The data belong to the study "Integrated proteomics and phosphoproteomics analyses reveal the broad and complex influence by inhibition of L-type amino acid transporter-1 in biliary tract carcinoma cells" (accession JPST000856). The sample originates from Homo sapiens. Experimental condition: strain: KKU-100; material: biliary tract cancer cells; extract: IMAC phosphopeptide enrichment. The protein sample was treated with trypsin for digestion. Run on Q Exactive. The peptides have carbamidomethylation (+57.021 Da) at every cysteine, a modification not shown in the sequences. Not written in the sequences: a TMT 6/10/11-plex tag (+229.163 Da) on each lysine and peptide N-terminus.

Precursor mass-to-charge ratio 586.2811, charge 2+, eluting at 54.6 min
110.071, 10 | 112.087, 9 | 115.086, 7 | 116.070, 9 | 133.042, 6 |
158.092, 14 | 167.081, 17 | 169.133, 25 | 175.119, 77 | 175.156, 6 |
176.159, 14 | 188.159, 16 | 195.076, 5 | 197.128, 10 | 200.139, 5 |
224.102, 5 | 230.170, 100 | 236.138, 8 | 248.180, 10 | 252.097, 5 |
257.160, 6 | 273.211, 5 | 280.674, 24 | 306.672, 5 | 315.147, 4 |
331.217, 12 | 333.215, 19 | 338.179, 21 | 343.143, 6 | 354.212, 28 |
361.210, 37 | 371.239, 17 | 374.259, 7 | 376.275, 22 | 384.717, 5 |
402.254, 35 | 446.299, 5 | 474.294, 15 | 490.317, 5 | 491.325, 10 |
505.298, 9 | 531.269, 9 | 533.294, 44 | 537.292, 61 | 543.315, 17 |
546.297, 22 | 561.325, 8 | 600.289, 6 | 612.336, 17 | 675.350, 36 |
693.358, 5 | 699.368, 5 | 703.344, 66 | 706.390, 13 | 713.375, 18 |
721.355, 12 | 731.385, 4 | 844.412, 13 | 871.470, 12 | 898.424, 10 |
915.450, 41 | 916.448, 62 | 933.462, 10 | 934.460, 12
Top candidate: MLS(+79.97)CPVR (confidence 99%)
Modified residues: phosphorylation on S3; Molecular formula: C43[13C]4H84N12[15N]O15PS2; Theoretical neutral mass: 1170.5493 Da; Bonds covered: 5 of 6; From protein: AP-4 complex accessory subunit RUSC2 (RUSC2, Q8N2Y8); Position in protein: 517-523; Protein's organism: Homo sapiens; Measured neutral mass: 1170.548 Da; Order taken from the database: P5-V6
Assigned peaks: 175.12 is y1, 371.24 is y3, 531.27 is y4, 361.21 is b1, 474.29 is b2, 158.09 is y1-NH3, 257.16 is y2-NH3, 354.21 is y3-NH3, 600.29 is y5-H3PO4, 713.38 is y6-H3PO4, 543.32 is b3-H3PO4, 703.34 is b4-H3PO4, 333.22 is a1, 446.30 is a2, 537.29 is p-H3PO4++, 112.09 is R-NH3 immonium, 133.04 is C(cam) immonium, 230.17 is cleaved tag